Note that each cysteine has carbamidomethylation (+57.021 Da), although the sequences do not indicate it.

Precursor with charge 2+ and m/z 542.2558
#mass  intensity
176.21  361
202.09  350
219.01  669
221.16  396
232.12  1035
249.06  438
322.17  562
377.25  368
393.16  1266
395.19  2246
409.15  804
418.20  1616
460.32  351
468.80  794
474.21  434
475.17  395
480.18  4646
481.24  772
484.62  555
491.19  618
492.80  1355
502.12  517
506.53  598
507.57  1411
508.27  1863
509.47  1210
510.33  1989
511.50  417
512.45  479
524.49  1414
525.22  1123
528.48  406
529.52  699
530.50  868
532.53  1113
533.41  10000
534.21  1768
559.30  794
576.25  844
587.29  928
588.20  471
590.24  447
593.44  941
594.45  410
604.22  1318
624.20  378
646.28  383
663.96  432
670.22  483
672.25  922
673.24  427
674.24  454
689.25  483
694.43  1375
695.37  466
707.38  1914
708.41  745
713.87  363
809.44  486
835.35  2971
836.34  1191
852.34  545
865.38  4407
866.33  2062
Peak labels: 232.12 is y2 +GR | 395.19 is y3 +Y | 508.27 is y4 +L | 694.43 is y5 +W | 865.38 is y7 +GN | 219.01 is b2 +AM[+15.9949] | 576.25 is b5 +GNW | 689.25 is b6 +L | 852.34 is b7 +Y | 377.25 is y3-H2O | 491.19 is y4-NH3 | 672.25 is b6-NH3 | 835.35 is b7-NH3 | 533.41 is precursor-H2O(2+) | 673.24 is b6-NH3 13C | 695.37 is y5 13C | 836.34 is b7-NH3 13C | 866.33 is y7 13C
Leading candidate: AM[+15.9949]GNWLYGR
Conf.: 0.99
Modifications: oxidation on M2; Elemental formula: C48H70N14O13S; Calculated mass: 1082.4967 Da; Error: +0.3 ppm; Explained intensity: 45%; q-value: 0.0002; Measured neutral mass: 1082.497 Da; Stretches of unproven order: A1-M2, G3-N4, G8-R9

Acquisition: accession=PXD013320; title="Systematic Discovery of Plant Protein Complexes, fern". The sample was sourced from Ceratopteris richardii. The enzyme used for digestion was trypsin. Data acquired on Orbitrap Fusion. Low-resolution MS/MS; allow 0.5 m/z on fragment masses.